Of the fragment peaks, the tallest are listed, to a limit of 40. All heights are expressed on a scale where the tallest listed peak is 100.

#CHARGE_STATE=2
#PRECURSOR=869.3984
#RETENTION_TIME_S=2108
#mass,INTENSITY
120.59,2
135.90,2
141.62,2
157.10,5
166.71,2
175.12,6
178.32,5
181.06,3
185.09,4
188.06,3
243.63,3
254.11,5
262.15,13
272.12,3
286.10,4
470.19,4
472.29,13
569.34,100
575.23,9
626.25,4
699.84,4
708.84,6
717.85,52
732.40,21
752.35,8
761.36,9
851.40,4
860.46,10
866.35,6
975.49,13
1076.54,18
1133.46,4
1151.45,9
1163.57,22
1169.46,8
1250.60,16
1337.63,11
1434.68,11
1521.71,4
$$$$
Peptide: ESSPSSSTDQYPPISR (99%)
PTMs: none; Calculated monoisotopic mass: 1736.7853 Da; Precursor mass error: -1.8 ppm; Explained intensity: 88%; Bonds covered: 13 of 15; Order not fixed by the main ion series: E1-S2, P13-I14
Fragment annotation: y1 at 175.12 | y2 at 262.15 | y4 at 472.29 | y5 at 569.34 | y6 at 732.40 | y7 at 860.46 | y8 at 975.49 | y9 at 1076.54 | y10 at 1163.57 | y11 at 1250.60 | y12 at 1337.63 | y13 at 1434.68 | y13^2 at 717.85 | y14 at 1521.71 | y14^2 at 761.36 | b6 at 575.23 | b11 at 1169.46 | y13-18^2 at 708.84 | y14-18^2 at 752.35 | b3-18 at 286.10 | b5-18 at 470.19 | b11-18 at 1151.45 | int SSP-18 at 254.11 | int SSP at 272.12

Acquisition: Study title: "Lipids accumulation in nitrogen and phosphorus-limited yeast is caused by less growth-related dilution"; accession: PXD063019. Organisms in this study: Yarrowia lipolytica and Rhodotorula toruloides. Conditions of this sample: strain: IFO0880; material: cells; method: label-free data-dependent acquisition, Orbitrap Fusion Lumos. The proteins had been digested by trypsin. The technique used to fragment the peptides was HCD.